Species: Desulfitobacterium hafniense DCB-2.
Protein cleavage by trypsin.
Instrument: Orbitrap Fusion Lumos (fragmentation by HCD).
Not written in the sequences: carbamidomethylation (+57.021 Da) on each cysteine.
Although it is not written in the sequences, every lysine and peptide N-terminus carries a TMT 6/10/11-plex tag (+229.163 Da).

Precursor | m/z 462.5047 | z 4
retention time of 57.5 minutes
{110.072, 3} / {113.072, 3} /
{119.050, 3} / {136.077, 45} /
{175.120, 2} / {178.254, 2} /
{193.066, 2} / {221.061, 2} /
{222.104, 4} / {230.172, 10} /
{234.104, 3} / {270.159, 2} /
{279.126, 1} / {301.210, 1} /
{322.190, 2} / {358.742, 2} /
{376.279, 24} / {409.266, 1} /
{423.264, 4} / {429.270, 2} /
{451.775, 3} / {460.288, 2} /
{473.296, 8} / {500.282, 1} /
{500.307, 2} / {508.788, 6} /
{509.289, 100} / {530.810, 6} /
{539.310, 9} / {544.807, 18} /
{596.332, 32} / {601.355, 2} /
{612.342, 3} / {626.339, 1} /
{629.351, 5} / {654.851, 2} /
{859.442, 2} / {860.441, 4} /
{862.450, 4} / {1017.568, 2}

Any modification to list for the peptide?
Yes: dioxidation on M9.

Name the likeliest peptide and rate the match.
KEEGDAYGM(diox)K 0.90

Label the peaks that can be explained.
136.077 is immonium Y; 193.066 is int GM(diox)-CO; 221.061 is int GM(diox); 230.172 is tag ion; 270.159 is y2++; 358.742 is b2++; 376.279 is y1; 423.264 is b3++; 451.775 is b4++; 500.282 is b5-H2O++; 509.289 is b5++; 539.310 is y2; 544.807 is b6++; 596.332 is y3; 626.339 is b7++; 654.851 is b8++; 1017.568 is b5

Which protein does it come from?
Peptidoglycan-binding LysM (Dhaf_2242, B8FSR2), residues 222 to 231.

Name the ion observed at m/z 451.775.
m/z 451.775 is assigned as b4++, that is, the first 4 residues (KEEG), charge 2+.

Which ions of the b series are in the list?
b2, b3, b4, b5, b6, b7 and b8.